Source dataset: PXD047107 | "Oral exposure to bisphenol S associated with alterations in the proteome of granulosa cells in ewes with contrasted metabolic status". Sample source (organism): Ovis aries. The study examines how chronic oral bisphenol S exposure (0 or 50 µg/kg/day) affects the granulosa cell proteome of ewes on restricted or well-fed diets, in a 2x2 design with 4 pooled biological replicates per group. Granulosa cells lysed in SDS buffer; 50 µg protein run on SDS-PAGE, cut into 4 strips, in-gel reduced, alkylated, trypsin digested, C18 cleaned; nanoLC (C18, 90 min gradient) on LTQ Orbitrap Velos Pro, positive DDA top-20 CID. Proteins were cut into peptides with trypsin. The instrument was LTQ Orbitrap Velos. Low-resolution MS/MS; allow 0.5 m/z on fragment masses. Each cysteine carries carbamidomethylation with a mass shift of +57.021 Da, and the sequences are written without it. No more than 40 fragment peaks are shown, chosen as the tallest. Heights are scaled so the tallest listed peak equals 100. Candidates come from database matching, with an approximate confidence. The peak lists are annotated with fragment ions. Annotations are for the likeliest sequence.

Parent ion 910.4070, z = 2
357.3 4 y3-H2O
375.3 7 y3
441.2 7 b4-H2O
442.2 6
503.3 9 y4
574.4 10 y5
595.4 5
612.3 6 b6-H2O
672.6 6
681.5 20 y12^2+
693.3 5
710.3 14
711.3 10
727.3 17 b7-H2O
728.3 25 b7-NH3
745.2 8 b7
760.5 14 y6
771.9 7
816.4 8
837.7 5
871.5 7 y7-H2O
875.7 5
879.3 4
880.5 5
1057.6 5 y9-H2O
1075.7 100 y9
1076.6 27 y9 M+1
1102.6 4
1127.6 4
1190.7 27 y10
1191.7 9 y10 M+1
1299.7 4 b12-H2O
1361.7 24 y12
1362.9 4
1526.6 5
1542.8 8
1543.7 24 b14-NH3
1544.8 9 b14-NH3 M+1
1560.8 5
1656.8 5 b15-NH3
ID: QNTDGNN(+0.98)GEEWAKDLK
Certainty: very high, 99%
Chemical formula: C75H114N22O31 | Bond coverage: 7 of 15 | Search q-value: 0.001 | Precursor neutral mass: 1818.799 Da